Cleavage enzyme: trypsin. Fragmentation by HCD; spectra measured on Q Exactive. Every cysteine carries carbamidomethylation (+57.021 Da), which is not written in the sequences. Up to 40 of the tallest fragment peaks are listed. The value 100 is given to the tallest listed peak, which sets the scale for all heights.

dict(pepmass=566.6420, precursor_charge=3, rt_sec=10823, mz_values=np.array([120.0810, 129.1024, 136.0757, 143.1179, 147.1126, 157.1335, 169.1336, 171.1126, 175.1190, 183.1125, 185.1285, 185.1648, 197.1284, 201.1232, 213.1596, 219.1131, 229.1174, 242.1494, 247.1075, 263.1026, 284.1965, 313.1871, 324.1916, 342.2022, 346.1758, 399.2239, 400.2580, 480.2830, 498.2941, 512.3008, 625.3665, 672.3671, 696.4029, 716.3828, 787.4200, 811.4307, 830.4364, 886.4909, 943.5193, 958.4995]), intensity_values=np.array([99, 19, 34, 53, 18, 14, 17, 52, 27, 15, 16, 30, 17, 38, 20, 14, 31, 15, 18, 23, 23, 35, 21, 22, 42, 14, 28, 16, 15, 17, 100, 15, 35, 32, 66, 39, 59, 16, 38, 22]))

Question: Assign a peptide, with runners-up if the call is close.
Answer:
  EVLVGIEFDAPQGPVK [almost certain]

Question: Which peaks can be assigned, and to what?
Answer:
625.3665 → y6
120.0810 → Imm-F
143.1179 → internal-GI-CO
171.1126 → internal-GI
811.4307 → y8
201.1232 → a2
313.1871 → y6++
696.4029 → y7
229.1174 → b2
185.1648 → internal-VL-CO
400.2580 → y4
263.1026 → internal-FD
958.4995 → y9
342.2022 → b3
324.1916 → b3-H2O
213.1596 → internal-VL
129.1024 → y1-H2O
147.1126 → y1
197.1284 → internal-PV
169.1336 → internal-PV-CO
480.2830 → b5-H2O
498.2941 → b5
399.2239 → internal-VGIE

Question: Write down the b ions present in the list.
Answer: b2, b3 and b5.

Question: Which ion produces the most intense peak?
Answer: m/z 625.3665 is labelled y6, which refers to the last 6 residues (PQGPVK), charge 1+.

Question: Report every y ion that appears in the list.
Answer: y1, y4, y6, y7, y8 and y9.